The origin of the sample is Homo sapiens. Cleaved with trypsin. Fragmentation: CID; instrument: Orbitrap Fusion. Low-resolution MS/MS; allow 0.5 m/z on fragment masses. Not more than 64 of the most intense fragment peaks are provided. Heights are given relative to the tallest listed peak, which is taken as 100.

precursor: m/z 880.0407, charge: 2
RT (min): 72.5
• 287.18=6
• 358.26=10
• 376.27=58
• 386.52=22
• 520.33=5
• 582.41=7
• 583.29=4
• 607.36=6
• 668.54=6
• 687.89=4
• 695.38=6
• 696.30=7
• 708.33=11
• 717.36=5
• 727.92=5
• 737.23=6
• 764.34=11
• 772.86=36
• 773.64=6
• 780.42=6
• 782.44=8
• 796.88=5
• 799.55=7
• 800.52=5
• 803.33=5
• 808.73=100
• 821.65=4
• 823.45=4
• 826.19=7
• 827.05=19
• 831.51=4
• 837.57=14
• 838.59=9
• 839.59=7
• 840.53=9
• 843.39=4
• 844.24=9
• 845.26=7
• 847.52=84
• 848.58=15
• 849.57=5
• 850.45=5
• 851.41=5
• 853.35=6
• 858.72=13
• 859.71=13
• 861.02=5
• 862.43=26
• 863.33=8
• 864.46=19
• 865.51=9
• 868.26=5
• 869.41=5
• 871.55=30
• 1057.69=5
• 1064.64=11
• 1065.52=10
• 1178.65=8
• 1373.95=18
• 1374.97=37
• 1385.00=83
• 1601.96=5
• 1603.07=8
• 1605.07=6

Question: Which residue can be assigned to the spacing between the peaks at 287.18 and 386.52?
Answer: The step is 99.34; valine (V) has residue mass 99.07 and matches it.

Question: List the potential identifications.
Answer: [TMT6plex]-GVPVISVK[Acetyl]TSGSK[TMT6plex] (very high, 99%)

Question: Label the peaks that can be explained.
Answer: 287.18 b1, 358.26 a2 or y1-H2O, 376.27 y1, 386.52 b2, 520.33 y3, 582.41 b4, 607.36 y4, 695.38 b5, 708.33 y5, 737.23 y12++, 764.34 b6-H2O, 782.44 b6, 1064.64 y8, 1373.95 y11

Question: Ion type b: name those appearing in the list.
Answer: b1, b2, b4, b5 and b6.

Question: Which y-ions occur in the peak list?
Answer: y1, y3, y4, y5, y8, y11 and y12.

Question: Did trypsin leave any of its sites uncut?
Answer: No missed sites.